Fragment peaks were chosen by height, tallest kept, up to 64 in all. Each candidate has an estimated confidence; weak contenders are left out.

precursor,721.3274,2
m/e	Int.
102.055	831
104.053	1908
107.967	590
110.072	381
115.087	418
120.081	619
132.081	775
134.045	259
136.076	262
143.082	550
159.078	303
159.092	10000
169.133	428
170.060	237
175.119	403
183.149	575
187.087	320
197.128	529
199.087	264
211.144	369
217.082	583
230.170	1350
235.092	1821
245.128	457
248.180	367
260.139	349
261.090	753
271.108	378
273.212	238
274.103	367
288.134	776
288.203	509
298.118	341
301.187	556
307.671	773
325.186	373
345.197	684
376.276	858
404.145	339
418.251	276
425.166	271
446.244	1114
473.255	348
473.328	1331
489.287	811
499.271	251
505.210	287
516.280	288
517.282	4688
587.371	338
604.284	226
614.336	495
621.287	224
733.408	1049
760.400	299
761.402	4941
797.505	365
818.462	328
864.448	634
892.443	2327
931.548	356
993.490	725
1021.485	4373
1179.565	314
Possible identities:
#1 [TMT6plex]-DTAPFMEWTD 0.99
Elemental formula: C62[13C]4H93N12[15N]O21S
Error: -2.2 ppm
Observed mass: 1440.640 Da
Peak labels: 159.092 imm W | 761.402 b5 | 517.282 b3 | 1021.485 b7 | 892.443 b6 | 104.053 imm M | 235.092 y2 | 230.170 tag ion | 446.244 b2 | 733.408 a5 | 102.055 imm E | 489.287 a3 | 288.134 internal WT | 261.090 internal ME | 993.490 a7 | 345.197 b1 | 864.448 a6 | 120.081 imm F | 217.082 y2-H2O | 614.336 b4 | 245.128 internal PF | 260.139 internal WT-CO | 505.210 internal PFME | 418.251 a2 | 134.045 y1 | 499.271 b3-H2O

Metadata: Sample: Eriocheir sinensis. Digest: trypsin. Precursors were fragmented using HCD; instrument: Q Exactive HF.